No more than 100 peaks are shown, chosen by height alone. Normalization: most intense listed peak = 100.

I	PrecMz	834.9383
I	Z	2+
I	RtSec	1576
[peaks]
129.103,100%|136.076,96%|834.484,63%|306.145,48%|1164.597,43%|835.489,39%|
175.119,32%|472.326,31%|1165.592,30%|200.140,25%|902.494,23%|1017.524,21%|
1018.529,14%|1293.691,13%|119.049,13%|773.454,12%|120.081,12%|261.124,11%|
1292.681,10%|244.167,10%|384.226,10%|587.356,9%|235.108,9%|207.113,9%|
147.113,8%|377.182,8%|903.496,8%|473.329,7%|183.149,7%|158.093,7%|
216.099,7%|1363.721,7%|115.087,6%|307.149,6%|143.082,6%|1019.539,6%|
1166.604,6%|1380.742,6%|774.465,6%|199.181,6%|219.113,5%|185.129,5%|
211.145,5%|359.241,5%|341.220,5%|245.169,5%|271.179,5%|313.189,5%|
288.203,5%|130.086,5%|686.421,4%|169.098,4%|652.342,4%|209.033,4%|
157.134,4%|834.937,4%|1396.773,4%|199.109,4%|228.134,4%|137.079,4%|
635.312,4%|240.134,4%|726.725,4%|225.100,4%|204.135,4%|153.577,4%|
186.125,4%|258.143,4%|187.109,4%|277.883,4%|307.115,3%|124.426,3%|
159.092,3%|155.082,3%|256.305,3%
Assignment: AAYAKFDESVDLALR (prob. 0.99)
Modified residues: none
Theoretical neutral mass: 1667.8519 Da
Precursor error: +6.1 ppm
Bonds covered: 13 of 14
Protein match: Large ribosomal subunit protein uL1 (rplA, A0A0K2G9K8)
Location: 29-43
Precursor neutral mass: 1667.862 Da
Residues the ladder does not order: none
Peak assignments: 115.087 -> a(2); 120.081 -> immonium F; 136.076 -> immonium Y; 137.079 -> immonium Y 13C; 143.082 -> b(2); 157.134 -> int(LA-28); 158.093 -> y(1)-17; 169.098 -> int(SV-18); 175.119 -> y(1); 185.129 -> int(LA); 187.109 -> int(SV); 200.140 -> int(AK); 207.113 -> int(AY-28); 235.108 -> int(AY); 271.179 -> y(2)-17; 288.203 -> y(2); 306.145 -> b(3); 307.149 -> b(3) 13C; 359.241 -> y(3); 377.182 -> b(4); 472.326 -> y(4); 473.329 -> y(4) 13C; 587.356 -> y(5); 652.342 -> b(6); 686.421 -> y(6); 773.454 -> y(7); 834.937 -> precursor^2; 902.494 -> y(8); 903.496 -> y(8) 13C; 1017.524 -> y(9); 1018.529 -> y(9) 13C; 1019.539 -> y(9) 13C2; 1164.597 -> y(10); 1165.592 -> y(10) 13C; 1166.604 -> y(10) 13C2; 1292.681 -> y(11); 1293.691 -> y(11) 13C; 1363.721 -> y(12)

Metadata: The sample originates from Nitrospira moscoviensis. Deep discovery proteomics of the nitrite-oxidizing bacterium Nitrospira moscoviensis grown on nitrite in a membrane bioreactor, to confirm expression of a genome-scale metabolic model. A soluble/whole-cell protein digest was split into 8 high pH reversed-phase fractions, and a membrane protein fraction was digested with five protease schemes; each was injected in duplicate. The sample: strain: M-1; genome: NZ_CP011801.1; material: cells; medium: NOB mineral salts medium with nitrite; setting: membrane bioreactor, steady state; extract: membrane protein fraction (DDM solubilised). Proteins were subjected to digestion with trypsin. The mass spectrometer used for acquisition was Q Exactive.